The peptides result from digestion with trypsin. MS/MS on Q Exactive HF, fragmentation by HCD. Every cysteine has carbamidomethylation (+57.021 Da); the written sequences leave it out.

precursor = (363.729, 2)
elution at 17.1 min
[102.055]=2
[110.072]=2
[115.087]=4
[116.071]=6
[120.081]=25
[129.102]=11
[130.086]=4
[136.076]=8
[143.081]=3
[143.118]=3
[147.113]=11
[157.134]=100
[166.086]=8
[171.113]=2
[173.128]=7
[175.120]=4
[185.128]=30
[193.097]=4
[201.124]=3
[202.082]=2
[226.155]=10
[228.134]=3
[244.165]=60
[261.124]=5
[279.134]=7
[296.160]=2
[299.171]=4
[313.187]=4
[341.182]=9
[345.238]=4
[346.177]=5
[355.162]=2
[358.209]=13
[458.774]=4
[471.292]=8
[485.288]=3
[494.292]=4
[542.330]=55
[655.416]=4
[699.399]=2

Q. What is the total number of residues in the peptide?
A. Length: 7 residues.

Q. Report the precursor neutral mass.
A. With 1.00728 as the proton mass, (m/z − 1.00728) × 2 = 725.443 Da.

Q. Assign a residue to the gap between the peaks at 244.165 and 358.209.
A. The gap comes to 114.044. The residue that fits is asparagine (N), residue mass 114.043.

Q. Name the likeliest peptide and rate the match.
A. ALALNPK
Conf.: secure

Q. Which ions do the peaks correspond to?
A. y1 = 147.11, y2 = 244.17, y3 = 358.21, y4 = 471.29, y5 = 542.33, y6 = 655.42, b2 = 185.13, y1-H2O = 129.10, y1-NH3 = 130.09, y2-H2O = 226.16, y3-NH3 = 341.18, a2 = 157.13, LN internal = 228.13, ALN internal = 299.17

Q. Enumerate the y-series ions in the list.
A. y1, y2, y3, y4, y5 and y6.

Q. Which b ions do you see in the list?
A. b2.